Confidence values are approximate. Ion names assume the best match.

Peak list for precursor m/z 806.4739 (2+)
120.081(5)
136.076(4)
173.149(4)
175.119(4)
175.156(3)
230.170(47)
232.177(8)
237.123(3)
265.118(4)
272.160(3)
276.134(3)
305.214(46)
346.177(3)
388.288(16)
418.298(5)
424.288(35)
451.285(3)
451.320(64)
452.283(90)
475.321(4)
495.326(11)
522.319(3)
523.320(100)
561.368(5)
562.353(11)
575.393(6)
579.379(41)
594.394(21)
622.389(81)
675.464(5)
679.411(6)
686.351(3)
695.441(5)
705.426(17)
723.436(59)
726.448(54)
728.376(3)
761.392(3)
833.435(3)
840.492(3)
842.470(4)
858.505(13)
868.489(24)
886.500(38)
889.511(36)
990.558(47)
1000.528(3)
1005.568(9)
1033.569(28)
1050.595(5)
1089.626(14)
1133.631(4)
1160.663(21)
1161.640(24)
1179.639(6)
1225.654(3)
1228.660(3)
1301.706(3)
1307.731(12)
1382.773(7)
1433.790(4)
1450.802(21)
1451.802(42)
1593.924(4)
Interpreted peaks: {"imm F": 120.081, "imm Y": 136.076, "int. TY-CO": 237.123, "int. TY": 265.118, "int. AVT": 272.160, "int. FQ": 276.134, "whole tag": 305.214, "a1": 424.288, "y1": 451.320, "b1": 452.283, "a2": 495.326, "b2": 523.320, "y2-H2O": 561.368, "y2-NH3": 562.353, "y2": 579.379, "a3": 594.394, "b3": 622.389, "a4": 695.441, "b4-H2O": 705.426, "b4": 723.436, "y3": 726.448, "a5": 858.505, "b5-H2O": 868.489, "b5": 886.500, "y4": 889.511, "y5": 990.558, "a6": 1005.568, "b6": 1033.569, "y6": 1089.626, "y7": 1160.663}
Top hit: (tmtpro)-FAVTYFQK(tmtpro)
Match confidence: secure
Modifications: a TMTpro tag on the N-terminus and a TMTpro tag on K8 | Elemental formula: C66[13C]14H120N12[15N]4O18 | Calculated monoisotopic mass: 1610.9318 Da | Share of listed intensity explained: 76% | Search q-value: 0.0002 | From protein: Unconventional myosin-VIIb (Myo7b, Q99MZ6) | Position in protein: 976-983

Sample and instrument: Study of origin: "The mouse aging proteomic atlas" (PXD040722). The sample derives from Mus musculus. Sample conditions: strain: C57BL/6J; genotype: wild type; mixed in run: ages 6, 15, 24 and 30 months. The digest was prepared with trypsin. Recorded on Orbitrap Fusion Lumos.